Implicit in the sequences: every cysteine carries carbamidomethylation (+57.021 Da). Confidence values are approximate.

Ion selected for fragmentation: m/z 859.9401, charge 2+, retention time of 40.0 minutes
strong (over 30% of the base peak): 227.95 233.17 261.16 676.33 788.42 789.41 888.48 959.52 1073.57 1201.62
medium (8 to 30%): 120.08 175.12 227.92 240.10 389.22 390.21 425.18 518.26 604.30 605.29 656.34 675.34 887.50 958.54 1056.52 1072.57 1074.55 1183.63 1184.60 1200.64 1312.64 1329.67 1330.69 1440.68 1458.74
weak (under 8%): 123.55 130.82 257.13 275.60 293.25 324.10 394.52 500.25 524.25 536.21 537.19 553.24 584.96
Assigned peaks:
m/z 120.08: immonium F
m/z 175.12: y1
m/z 233.17: a2
m/z 257.13: int QQ
m/z 261.16: b2
m/z 389.22: y3
m/z 390.21: b3
m/z 500.25: b4-18
m/z 518.26: b4
m/z 605.29: y5
m/z 656.34: y12-18^2
m/z 676.33: y6
m/z 789.41: y7
m/z 888.48: y8
m/z 959.52: y9
m/z 1056.52: y10-17
m/z 1073.57: y10
m/z 1183.63: b11-18
m/z 1184.60: b11-17
m/z 1201.62: b11
m/z 1312.64: b12-18
m/z 1329.67: y12
m/z 1458.74: y13
Interpretation: FLEQQNAVLASEVN(deam)R
Confidence in the match: 0.95
Monoisotopic mass: 1717.8635 Da; Precursor error: +1.2 ppm; Matched intensity: 65%; Bond coverage: 12 of 14; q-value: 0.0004; Observed mass: 1717.866 Da; Residues the ladder does not order: F1-L2, V13-N14

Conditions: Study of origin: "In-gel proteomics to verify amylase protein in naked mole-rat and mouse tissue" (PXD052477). Organisms in this study: Mus musculus and Heterocephalus glaber. The digest was prepared with trypsin. The instrument was Orbitrap Exploris 480, and the fragmentation method was HCD.